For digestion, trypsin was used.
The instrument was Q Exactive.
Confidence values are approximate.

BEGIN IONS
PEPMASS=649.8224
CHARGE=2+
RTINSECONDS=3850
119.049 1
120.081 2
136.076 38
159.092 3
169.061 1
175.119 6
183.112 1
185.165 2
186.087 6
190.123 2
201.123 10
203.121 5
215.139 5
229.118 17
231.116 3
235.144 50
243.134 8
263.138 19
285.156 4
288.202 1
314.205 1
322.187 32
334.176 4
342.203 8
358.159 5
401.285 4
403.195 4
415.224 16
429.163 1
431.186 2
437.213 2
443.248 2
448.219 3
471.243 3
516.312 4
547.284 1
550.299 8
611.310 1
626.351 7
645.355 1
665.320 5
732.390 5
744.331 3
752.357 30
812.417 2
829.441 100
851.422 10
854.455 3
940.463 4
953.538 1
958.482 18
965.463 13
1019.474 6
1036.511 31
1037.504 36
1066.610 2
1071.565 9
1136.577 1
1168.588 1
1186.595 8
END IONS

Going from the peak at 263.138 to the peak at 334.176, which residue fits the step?
The difference is 71.038, which corresponds to alanine (A), residue mass 71.037.

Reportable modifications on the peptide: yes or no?
Negative.

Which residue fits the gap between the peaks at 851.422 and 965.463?
Delta = 114.041; match: asparagine (N) (residue mass 114.043).

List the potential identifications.
YVANVSDLDFR (very strong)

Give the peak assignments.
175.12 is y1 | 322.19 is y2 | 437.21 is y3 | 550.30 is y4 | 665.32 is y5 | 752.36 is y6 | 851.42 is y7 | 965.46 is y8 | 1036.51 is y9 | 263.14 is b2 | 334.18 is b3 | 448.22 is b4 | 547.28 is b5 | 1019.47 is y9-NH3 | 431.19 is b4-NH3 | 235.14 is a2 | 186.09 is int. AN | 285.16 is int. VAN | 120.08 is imm F | 136.08 is imm Y
Another precursor seems to contribute: IDIEPSEDIIR, 2+, precursor 650.34. Ions: 229.12 is b2 | 288.20 is y2 | 342.20 is b3 | 401.29 is y3 | 471.24 is b4 | 516.31 is y4 | 645.36 is y5 | 732.39 is y6 | 829.44 is y7 | 958.48 is y8 | 1071.57 is y9 | 1186.60 is y10